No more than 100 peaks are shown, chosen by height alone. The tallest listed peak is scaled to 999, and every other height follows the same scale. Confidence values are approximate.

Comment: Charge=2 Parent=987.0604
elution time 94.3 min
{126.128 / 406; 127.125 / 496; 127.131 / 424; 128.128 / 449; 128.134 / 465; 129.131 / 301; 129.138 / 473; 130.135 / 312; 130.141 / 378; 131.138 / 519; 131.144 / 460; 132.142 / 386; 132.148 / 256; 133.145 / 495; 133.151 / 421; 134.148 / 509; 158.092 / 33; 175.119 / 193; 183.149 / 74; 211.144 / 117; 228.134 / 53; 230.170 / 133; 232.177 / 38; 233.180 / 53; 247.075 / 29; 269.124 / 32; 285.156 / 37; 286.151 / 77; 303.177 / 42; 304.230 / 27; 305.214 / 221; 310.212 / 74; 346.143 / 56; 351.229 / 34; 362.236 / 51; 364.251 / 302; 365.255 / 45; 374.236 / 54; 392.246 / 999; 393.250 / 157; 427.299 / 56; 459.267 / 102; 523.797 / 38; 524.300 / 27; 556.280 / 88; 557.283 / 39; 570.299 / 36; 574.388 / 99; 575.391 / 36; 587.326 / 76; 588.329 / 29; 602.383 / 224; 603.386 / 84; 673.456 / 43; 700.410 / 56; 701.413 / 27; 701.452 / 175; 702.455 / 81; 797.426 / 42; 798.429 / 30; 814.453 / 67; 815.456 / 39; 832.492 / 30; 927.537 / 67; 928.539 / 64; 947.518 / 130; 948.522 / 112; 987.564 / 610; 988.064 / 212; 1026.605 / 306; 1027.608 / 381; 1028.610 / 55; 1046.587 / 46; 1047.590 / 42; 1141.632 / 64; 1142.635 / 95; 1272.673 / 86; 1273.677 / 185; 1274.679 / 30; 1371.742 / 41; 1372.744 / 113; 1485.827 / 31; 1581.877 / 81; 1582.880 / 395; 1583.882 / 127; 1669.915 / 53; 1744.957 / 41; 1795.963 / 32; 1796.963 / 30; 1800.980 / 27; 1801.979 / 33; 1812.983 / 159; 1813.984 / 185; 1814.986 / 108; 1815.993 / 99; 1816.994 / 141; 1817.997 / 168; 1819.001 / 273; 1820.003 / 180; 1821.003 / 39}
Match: [+304.2071]-SPLVMDVLNIQGVQR
Probability correct: 99%
Mods: a TMTpro tag on the N-terminus
Mass error: -1.9 ppm
Backbone bonds with an ion: 12 of 14
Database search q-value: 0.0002
Marked peaks: 126.128 tag reporter, 127.125 tag reporter, 127.131 tag reporter, 128.128 tag reporter, 128.134 tag reporter, 129.131 tag reporter, 129.138 tag reporter, 130.135 tag reporter, 130.141 tag reporter, 131.138 tag reporter, 131.144 tag reporter, 132.142 tag reporter, 132.148 tag reporter, 133.145 tag reporter, 133.151 tag reporter, 134.148 tag reporter, 158.092 y1-NH3, 175.119 y1, 183.149 PL-CO internal, 211.144 PL internal, 228.134 LN internal, 247.075 MD internal, 285.156 QGV internal, 286.151 y2-NH3, 303.177 y2, 305.214 cleaved tag, 310.212 PLV internal, 346.143 VMD internal, 364.251 a1, 365.255 a1 isotope, 392.246 b1, 393.250 b1 isotope, 459.267 y4, 556.280 PLVMD internal, 557.283 PLVMD internal isotope, 570.299 y5-NH3, 574.388 a3, 575.391 a3 isotope, 587.326 y5, 588.329 y5 isotope, 602.383 b3, 603.386 b3 isotope, 673.456 a4, 700.410 y6, 701.413 y6 isotope, 701.452 b4, 702.455 b4 isotope, 797.426 y7-NH3, 798.429 y7-NH3 isotope, 814.453 y7, 815.456 y7 isotope, 832.492 b5, 927.537 y8, 928.539 y8 isotope, 947.518 b6, 948.522 b6 isotope, 1026.605 y9, 1027.608 y9 isotope, 1028.610 y9 2nd isotope, 1046.587 b7, 1047.590 b7 isotope, 1141.632 y10, 1272.673 y11, 1371.742 y12, 1581.877 y14

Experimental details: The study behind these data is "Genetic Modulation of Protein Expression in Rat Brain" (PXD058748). Taxon: Rattus norvegicus. Peptides were produced with trypsin as the protease. Which instrument and fragmentation? Orbitrap Fusion and HCD.